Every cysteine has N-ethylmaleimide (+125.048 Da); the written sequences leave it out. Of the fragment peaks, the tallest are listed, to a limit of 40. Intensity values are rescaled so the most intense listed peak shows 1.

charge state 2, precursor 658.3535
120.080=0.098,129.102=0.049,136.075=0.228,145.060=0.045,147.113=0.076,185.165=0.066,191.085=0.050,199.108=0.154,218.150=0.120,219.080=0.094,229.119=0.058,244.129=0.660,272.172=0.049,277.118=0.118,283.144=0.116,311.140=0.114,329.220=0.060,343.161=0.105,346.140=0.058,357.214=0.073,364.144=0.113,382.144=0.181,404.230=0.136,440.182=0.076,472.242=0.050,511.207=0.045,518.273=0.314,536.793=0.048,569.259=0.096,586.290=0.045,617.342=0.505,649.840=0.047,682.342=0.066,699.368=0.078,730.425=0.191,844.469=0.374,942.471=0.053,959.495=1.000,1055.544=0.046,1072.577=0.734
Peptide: SGVIDNIVNWAK
Match probability: 99%
Modified residues: none; Chemical formula: C59H94N16O18; Backbone bonds with an ion: 10 of 11; Neutral mass: 1314.692 Da; Residues the ladder does not order: S1-G2
Ions assigned: y1-H2O (129.102) | b2 (145.060) | y1 (147.113) | y2 (218.150) | internal-ID (229.119) | b3 (244.129) | a4 (329.220) | internal-IDN (343.161) | b4 (357.214) | y3 (404.230) | b5 (472.242) | y4 (518.273) | y9++ (536.793) | b6-NH3 (569.259) | y5 (617.342) | precursor-NH3++ (649.840) | b7-NH3 (682.342) | b7 (699.368) | y6 (730.425) | y7 (844.469) | y8-NH3 (942.471) | y8 (959.495) | y9-NH3 (1055.544) | y9 (1072.577)

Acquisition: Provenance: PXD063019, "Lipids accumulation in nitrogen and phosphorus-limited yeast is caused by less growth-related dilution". Species listed for the study: Yarrowia lipolytica and Rhodotorula toruloides. Recorded for this sample: strain: IFO0880; material: cells; method: label-free data-dependent acquisition, Orbitrap Fusion Lumos. Digestion enzyme: trypsin. Fragmentation used: HCD.